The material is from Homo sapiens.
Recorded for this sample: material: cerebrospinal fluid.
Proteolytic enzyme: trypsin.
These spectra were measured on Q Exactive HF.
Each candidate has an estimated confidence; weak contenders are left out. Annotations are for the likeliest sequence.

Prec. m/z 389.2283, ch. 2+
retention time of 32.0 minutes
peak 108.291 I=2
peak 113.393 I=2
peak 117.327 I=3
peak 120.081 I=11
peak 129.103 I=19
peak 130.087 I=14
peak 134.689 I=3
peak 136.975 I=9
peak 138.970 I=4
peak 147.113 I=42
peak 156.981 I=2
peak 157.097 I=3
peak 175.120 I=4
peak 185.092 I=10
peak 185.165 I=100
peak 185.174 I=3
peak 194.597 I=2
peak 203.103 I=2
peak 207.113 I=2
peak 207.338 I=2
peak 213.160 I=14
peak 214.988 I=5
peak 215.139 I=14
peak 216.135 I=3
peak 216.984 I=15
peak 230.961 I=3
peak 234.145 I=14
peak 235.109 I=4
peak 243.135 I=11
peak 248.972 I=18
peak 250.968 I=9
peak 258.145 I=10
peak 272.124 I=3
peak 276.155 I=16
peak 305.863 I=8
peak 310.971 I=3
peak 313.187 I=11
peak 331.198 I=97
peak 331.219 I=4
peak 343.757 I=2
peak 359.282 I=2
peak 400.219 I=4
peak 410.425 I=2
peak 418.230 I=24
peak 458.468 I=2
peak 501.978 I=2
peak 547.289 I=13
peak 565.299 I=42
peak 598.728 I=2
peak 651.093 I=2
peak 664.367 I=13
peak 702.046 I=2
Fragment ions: 147.113: y(1), 234.145: y(2), 331.198: y(3), 418.230: y(4), 565.299: y(5), 664.367: y(6), 213.160: b(2), 129.103: y(1)-H2O, 130.087: y(1)-NH3, 216.135: y(2)-H2O, 313.187: y(3)-H2O, 400.219: y(4)-H2O, 547.289: y(5)-H2O, 185.165: a(2), 157.097: SP-CO internal, 185.092: SP internal, 207.113: FS-CO internal, 235.109: FS internal, 272.124: SPS internal, 120.081: immonium F
Proposed peptide: LVFSPSK, firm
Molecular formula: C37H60N8O10; Theoretical neutral mass: 776.4432 Da; Protein's organism: Homo sapiens